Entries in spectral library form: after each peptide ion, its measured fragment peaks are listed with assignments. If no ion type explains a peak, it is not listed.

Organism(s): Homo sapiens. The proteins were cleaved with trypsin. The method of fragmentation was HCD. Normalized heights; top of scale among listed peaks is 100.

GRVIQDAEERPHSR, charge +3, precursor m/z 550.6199
175.118 11 y1
197.102 12 b2-17
326.684 19 y5^2
391.206 59 y6^2
491.246 100 y8^2
496.262 24 y4
544.946 50 parent-17^3
548.760 10 y9^2
612.787 7 y10^2
613.285 8 y10^2 M+1
718.864 69 y12^2
869.445 29 b8
Est. probability: 0.99

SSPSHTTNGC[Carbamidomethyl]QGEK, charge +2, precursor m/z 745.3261
110.072 29 Imm-H
129.103 21 y1-18
130.087 7 y1-17
147.077 8 a2
147.114 21 y1
175.072 8 b2
185.093 11 SP internal
333.177 19 y3
444.210 7 y4-17
468.222 10 a5
478.207 8 b5-18
496.218 11 b5
557.244 20 y10-18^2
566.250 30 y10^2
597.262 8 b6
600.761 7 y11-18^2
609.763 8 y11^2
649.286 32 y12-18^2
658.291 100 y12^2
678.291 12 y6
701.807 12 y13^2
736.319 35 parent-18^2
736.819 42 parent-17^2
893.383 29 y8
994.430 48 y9
1131.489 15 y10
1218.529 11 y11
1315.561 7 y12
Est. probability: 0.99